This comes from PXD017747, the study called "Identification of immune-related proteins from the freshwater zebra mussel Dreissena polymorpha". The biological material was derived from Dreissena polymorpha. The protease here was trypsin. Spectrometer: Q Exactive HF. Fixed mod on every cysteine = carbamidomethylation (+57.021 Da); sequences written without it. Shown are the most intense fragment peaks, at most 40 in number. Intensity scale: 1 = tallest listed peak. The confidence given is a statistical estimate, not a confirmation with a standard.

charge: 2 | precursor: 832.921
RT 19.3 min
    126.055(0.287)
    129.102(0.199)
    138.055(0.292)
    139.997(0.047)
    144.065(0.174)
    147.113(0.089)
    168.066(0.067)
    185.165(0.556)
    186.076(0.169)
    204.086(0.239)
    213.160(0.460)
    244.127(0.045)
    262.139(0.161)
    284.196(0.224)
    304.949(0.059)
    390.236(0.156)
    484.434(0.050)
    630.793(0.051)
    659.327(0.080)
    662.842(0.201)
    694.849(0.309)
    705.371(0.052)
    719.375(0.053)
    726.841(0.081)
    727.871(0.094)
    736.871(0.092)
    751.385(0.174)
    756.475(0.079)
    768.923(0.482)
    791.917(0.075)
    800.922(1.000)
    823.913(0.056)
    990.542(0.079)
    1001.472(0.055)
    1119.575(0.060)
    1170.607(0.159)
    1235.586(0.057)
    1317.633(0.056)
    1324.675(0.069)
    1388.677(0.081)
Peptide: VLAM(ox)DESM(ox)RPIKDK
Estimated confidence: 99%
Mods: oxidation on M4 and oxidation on M8 | Monoisotopic mass: 1663.8273 Da | Explained intensity: 57% | Bonds covered: 8 of 13 | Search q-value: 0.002 | Order taken from the database: V1-L2, M4-D5, S7-M8, R9-I11
Peak labels: [(129.102, "y1-H2O"), (147.113, "y1"), (185.165, "a2"), (213.160, "b2"), (244.127, "y2-H2O"), (262.139, "y2"), (284.196, "b3"), (390.236, "y3"), (694.849, "y12-CH4SO²⁺"), (726.841, "y12²⁺"), (756.475, "y6"), (800.922, "precursor-CH4SO²⁺"), (823.913, "precursor-H2O²⁺"), (990.542, "y8"), (1001.472, "b9-CH4SO"), (1119.575, "y9"), (1170.607, "y10-CH4SO"), (1388.677, "y12-CH4SO")]